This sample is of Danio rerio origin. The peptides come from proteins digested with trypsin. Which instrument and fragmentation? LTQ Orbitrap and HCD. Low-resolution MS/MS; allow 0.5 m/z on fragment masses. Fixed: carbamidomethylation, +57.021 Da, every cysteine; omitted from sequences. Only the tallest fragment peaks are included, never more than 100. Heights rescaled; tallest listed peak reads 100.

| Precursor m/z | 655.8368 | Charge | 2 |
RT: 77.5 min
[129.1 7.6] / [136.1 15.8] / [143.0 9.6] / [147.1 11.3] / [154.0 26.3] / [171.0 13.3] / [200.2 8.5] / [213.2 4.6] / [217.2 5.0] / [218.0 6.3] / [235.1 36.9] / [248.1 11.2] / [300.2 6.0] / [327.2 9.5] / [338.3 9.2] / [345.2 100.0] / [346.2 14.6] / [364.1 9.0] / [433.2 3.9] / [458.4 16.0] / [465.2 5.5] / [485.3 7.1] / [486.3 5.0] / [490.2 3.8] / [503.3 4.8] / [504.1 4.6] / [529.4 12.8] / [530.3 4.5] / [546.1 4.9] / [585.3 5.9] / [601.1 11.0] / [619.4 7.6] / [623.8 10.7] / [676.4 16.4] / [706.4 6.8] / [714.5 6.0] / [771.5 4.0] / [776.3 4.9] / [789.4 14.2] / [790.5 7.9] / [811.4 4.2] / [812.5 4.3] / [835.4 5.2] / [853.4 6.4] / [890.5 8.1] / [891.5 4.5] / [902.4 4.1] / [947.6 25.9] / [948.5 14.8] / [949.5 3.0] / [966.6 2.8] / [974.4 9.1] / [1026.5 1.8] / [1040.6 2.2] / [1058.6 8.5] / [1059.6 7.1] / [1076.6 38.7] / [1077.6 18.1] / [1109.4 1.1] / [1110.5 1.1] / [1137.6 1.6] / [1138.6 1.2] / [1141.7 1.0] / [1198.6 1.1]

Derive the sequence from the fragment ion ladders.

The precursor's neutral mass is 1309.659 Da, given m/z 655.8368 and charge 2+.

y ions read from the C-terminal end; the starting point is water plus a proton (19.018):
y1 147.1: +128.1 = K/Q
y2 248.1: +101.0 = T
y3 345.2: +97.1 = P
y4 458.4: +113.2 = L/I
y5 529.4: +71.0 = A
y6 676.4: +147.0 = F
y7 789.4: +113.0 = L/I
y8 890.5: +101.1 = T
y9 947.6: +57.1 = G
y10 1076.6: +129.0 = E
Whole peptide (MH+) minus the last y ion: 234.1 = possibly A + Y, or F + S, or H + P, or M(+15.99) + S

b series from the N-terminal end, starting value H+ (1.007):
b2 235.1: +234.1 = possibly A + Y, or F + S, or H + P, or M(+15.99) + S
b3 364.1: +129.0 = E
b? 853.4: +489.3 = a stretch that the mass alone does not identify
b? 966.6: +113.2 = L/I
From the last b ion to the whole peptide (MH+ - H2O): 326.1 = maybe Y + Y

Reading, N- to C-terminus: {234.1}EGTLFALPT(K/Q) (unresolved stretches are given as masses). Each L may be isoleucine.

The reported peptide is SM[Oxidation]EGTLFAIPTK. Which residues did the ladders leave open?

SM[Oxidation] accounts for the 234.1 gap (calc. 234.067).
Whole peptide: calculated 1309.659 Da, measured 1309.659.

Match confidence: confident, 99%
Fragment matches: 129.1 = y1-H2O+, 147.1 = y1+, 218.0 = b2-NH3+, 235.1 = b2+, 248.1 = y2+, 327.2 = y3-H2O+, 345.2 = y3+, 364.1 = b3+, 458.4 = y4+, 465.2 = y9-H2O++, 529.4 = y5+, 530.3 = y5+ isotope, 676.4 = y6+, 771.5 = y7-H2O+, 789.4 = y7+, 790.5 = y7+ isotope, 835.4 = b8-H2O+, 853.4 = b8+, 890.5 = y8+, 891.5 = y8+ isotope, 947.6 = y9+, 966.6 = b9+, 1058.6 = y10-H2O+, 1076.6 = y10+, 1077.6 = y10+ isotope